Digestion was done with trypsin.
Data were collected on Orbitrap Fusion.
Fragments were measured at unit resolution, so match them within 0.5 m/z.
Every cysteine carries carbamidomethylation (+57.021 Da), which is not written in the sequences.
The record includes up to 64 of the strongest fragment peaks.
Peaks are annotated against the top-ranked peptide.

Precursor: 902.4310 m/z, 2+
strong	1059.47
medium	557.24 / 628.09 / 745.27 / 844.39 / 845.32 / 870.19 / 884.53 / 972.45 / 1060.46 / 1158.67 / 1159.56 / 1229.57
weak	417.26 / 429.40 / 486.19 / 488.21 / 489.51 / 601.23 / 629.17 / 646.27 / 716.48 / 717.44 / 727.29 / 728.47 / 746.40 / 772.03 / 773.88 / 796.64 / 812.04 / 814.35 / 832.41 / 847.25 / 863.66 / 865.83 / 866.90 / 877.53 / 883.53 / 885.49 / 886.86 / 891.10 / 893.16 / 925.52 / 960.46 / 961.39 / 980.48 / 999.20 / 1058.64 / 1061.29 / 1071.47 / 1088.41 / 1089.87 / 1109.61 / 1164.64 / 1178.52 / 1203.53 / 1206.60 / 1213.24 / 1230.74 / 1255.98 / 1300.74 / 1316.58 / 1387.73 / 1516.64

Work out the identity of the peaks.
y3 +ELR 417.26, y4 +A 488.21, y5 +I 601.23, y6 +D 716.48, y8 +GA 844.39, y9 +Q 972.45, y10 +S 1059.47, y11 +V 1158.67, y12 +A 1229.57, y13 +A 1300.74, y15 2+ +MD 773.88, b6 646.27, b7 +V 745.27, b8 +S 832.41, b9 +Q 960.46, b11 +GA 1088.41, b12 +D 1203.53, b13 +I 1316.58, b15 +AE 1516.64, b4-H2O 486.19, b5-H2O 557.24, b6-H2O 628.09, b7-H2O 727.29, b8-H2O 814.35, b11-NH3 1071.47, y6 isotope 717.44, b7-H2O isotope 728.47, b7 isotope 746.40, y8 isotope 845.32, y10 isotope 1060.46, y11 isotope 1159.56, y12 isotope 1230.74

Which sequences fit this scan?
EQMDAAVSQGADIAELR (confidence 0.99)

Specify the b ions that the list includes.
b6, b7, b8, b9, b11, b12, b13 and b15.

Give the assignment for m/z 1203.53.
m/z 1203.53 is labelled b12, which refers to the first 12 residues (EQMDAAVSQGAD), charge 1+.